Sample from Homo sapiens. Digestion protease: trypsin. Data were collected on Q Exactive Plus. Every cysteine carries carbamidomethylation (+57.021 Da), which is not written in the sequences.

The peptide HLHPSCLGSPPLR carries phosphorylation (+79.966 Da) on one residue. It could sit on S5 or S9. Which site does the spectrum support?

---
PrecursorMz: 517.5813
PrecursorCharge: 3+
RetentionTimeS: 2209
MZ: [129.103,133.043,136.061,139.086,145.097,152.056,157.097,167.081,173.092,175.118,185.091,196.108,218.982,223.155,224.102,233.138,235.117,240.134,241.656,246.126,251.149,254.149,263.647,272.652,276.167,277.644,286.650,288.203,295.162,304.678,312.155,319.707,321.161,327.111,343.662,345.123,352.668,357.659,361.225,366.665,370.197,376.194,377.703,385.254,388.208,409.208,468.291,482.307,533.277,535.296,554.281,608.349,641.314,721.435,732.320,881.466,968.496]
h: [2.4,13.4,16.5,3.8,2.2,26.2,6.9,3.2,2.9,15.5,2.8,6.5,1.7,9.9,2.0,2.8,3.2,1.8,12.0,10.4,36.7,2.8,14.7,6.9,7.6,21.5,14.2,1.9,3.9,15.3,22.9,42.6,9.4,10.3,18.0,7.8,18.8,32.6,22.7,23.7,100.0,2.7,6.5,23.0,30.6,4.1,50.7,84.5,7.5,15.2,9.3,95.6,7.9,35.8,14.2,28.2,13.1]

Result: site S9, HLHPSCLGS[+79.9663]PPLR. The ion evidence from b5^2 at 286.650, b6^2 at 366.665 and b6 at 732.320 matches a modified S9 and not a modification on S5.

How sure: confident
Peak identities:
b3-H2O	370.197
y6-H3PO4	608.349
y4	482.307
b2	251.149
y7-H3PO4	721.435
b6-H2O^2	357.659
b3	388.208
y8-H3PO4	881.466
b6^2	366.665
y3	385.254
b5-H2O^2	277.644
y1	175.118
y6-H3PO4^2	304.678
b5^2	286.650
b6	732.320
immonium C(cam)	133.043
y9-H3PO4	968.496
y4^2	241.656
internal-PSC-H2O	327.111
a2	223.155
b5-H2O	554.281
internal-PSC	345.123
y5-H3PO4^2	276.167
y10-H3PO4^2	533.277
internal-PS-CO	157.097
internal-HP	235.117
internal-PS-H2O	167.081
b2-H2O	233.138
internal-PS	185.091
y2	288.203